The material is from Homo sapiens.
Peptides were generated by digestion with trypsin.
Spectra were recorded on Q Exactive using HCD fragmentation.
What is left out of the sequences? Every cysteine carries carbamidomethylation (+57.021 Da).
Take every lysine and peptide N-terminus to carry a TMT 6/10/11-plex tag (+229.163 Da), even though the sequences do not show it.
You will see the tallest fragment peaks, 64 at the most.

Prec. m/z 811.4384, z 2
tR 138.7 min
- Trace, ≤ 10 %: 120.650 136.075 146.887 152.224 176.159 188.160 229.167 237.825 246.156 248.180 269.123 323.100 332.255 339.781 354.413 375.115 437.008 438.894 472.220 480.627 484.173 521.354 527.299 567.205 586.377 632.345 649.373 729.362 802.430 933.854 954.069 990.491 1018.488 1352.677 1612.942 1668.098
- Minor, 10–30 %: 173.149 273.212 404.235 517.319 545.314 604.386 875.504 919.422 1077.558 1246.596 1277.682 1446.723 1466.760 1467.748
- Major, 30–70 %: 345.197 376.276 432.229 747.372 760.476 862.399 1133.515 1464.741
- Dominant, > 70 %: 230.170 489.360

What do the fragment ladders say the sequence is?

The precursor ion at m/z 811.4384 carries charge 2+, so its neutral mass is 1620.862 Da.

In the y series, reading runs from the C-terminus and begins at water plus a proton (19.018):
y1 376.276: +357.258 = K(+229.16)
y2 489.360: +113.084 = L/I
y3 604.386: +115.026 = D
y? 760.476: +156.090 = perhaps R, or G + V (order unknown)
y? 875.504: +115.028 = D
y? 1077.558: +202.054 = perhaps D + S (order unknown)
y? 1277.682: +200.124 = perhaps L/I + S, or T + V (order unknown)
The last y ion falls 344.19 short of MH+, which corresponds to D with the terminal +229.16

With a proton (1.007) as the starting point, the b ladder from the N-terminus reads:
b1 345.197: +344.190 = D with the terminal +229.16
b2 432.229: +87.032 = S
b3 545.314: +113.085 = L/I
b4 632.345: +87.031 = S
b5 747.372: +115.027 = D
b6 862.399: +115.027 = D
b7 919.422: +57.023 = G
b8 1018.488: +99.066 = V
b9 1133.515: +115.027 = D
b10 1246.596: +113.081 = L/I
From the end of the b ladder to the whole peptide (MH+, less water): 357.26 = K(+229.16)

The peptide assignment is DSLSDDGVDLK, for which the calculated mass is 1620.861 Da. The mass differences alone cannot distinguish L from I.

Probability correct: 0.99
Assignments:
376.276,y1
489.360,y2
604.386,y3
760.476,y5
875.504,y6
1077.558,y8
1277.682,y10
345.197,b1
432.229,b2
545.314,b3
632.345,b4
747.372,b5
862.399,b6
919.422,b7
1018.488,b8
1133.515,b9
1246.596,b10
586.377,y3-H2O
527.299,b3-H2O
729.362,b5-H2O
404.235,a2
517.319,a3
990.491,a8
802.430,p-H2O^2+
375.115,internal SDDG
230.170,whole tag